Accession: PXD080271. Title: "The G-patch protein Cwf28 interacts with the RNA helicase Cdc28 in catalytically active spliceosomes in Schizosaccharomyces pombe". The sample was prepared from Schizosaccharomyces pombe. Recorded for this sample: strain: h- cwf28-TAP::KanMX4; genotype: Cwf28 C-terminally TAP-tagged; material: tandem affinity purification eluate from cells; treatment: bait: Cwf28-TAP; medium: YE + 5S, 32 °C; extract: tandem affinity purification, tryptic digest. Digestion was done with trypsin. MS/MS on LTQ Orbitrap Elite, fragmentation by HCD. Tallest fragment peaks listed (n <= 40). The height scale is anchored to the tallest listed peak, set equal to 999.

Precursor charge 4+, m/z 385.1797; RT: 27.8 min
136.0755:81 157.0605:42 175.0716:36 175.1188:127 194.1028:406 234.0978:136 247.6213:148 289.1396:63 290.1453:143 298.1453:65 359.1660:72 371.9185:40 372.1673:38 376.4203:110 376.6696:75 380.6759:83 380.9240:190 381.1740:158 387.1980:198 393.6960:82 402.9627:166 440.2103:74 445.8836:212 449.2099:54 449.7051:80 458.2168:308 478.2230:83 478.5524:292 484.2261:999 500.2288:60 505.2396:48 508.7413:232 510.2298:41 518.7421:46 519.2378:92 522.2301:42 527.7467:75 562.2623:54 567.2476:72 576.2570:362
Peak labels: y1 = 175.1188 | y2 = 290.1453 | y3 = 387.1980 | y3++ = 194.1028 | y6++ = 393.6960 | y7++ = 458.2168 | y8++ = 508.7413 | y10+++ = 445.8836 | y11+++ = 484.2261 | b3 = 359.1660 | b4 = 522.2301 | b8++ = 519.2378 | b9++ = 576.2570 | y7-H2O++ = 449.2099 | y7-NH3++ = 449.7051 | y8-NH3++ = 500.2288 | b8-H2O++ = 510.2298 | b9-H2O++ = 567.2476 | a2 = 175.0716 | precursor-H2O++++ = 380.6759 | precursor-NH3++++ = 380.9240 | imm Y = 136.0755 | precursor-NH3++++ M+1 = 381.1740
Peptide call: SDRYTERENPDR
Match probability: 0.99
Elemental formula: C61H96N22O25; Calculated mass: 1536.6917 Da; Explained intensity: 73%; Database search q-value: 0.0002; Protein's organism: Schizosaccharomyces pombe; Neutral mass: 1536.690 Da; Order not shown by the fragments: R7-E8